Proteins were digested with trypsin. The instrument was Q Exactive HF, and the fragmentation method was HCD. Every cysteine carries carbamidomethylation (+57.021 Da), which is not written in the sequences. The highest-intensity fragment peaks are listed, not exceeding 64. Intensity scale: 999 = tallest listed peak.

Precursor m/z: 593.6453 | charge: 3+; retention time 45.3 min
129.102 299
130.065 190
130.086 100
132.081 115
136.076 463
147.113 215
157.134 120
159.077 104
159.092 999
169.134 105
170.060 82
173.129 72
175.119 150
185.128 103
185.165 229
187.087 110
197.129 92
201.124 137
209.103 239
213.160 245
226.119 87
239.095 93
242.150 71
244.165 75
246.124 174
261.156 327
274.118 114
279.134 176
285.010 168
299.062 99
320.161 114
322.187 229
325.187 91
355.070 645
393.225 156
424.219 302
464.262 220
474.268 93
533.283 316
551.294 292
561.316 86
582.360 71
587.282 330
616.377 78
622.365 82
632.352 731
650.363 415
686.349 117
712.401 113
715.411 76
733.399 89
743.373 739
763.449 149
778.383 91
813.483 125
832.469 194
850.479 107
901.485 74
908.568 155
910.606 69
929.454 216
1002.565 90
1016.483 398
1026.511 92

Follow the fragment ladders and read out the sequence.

The precursor, m/z 593.6453 with charge state 3+, has neutral mass 1777.914 Da.

The y ions, taken from the C-terminus, build up from water plus a proton (19.018):
y1 147.113: +128.095 = K
y2 261.156: +114.043 = N
y3 424.219: +163.063 = Y
y4 587.282: +163.063 = Y
y5 686.349: +99.067 = V
y6 743.373: +57.024 = G
y7 929.454: +186.081 = W
y8 1016.483: +87.029 = S
MH+ minus the last y ion: 762.44 = a gap, left open

Reading the b ions from the N-terminus, with a proton (1.007) as the start:
b2 209.103: +208.096 = a gap, perhaps A + H
b3 322.187: +113.084 = L/I
b4 393.225: +71.038 = A
b5 464.262: +71.037 = A
b6 551.294: +87.032 = S
b7 650.363: +99.069 = V
b8 763.449: +113.086 = L/I
b9 850.479: +87.030 = S

Result: (208.096 Da)LAASVLSWGVYYNK, incomplete where a mass is shown. Each L may be isoleucine.

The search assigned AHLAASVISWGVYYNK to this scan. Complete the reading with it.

The gap of 208.096 is AH, calculated 208.096.
The peptide's calculated mass is 1777.915 Da.

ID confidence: 99%
Labelled peaks: 147.113: y1+; 261.156: y2+; 424.219: y3+; 587.282: y4+; 686.349: y5+; 743.373: y6+; 929.454: y7+; 1016.483: y8+; 209.103: b2+; 322.187: b3+; 393.225: b4+; 464.262: b5+; 551.294: b6+; 650.363: b7+; 763.449: b8+; 850.479: b9+; 129.102: y1-H2O+; 130.086: y1-NH3+; 533.283: b6-H2O+; 632.352: b7-H2O+; 832.469: b9-H2O+; 622.365: a7+; 157.134: internal LA-CO; 159.077: internal AS; 173.129: internal IS-CO; 185.128: internal LA; 185.165: internal VI-CO; 201.124: internal IS; 213.160: internal VI; 246.124: internal SW-CO; 274.118: internal SW; 320.161: internal GVY; 136.076: immonium Y; 159.092: immonium W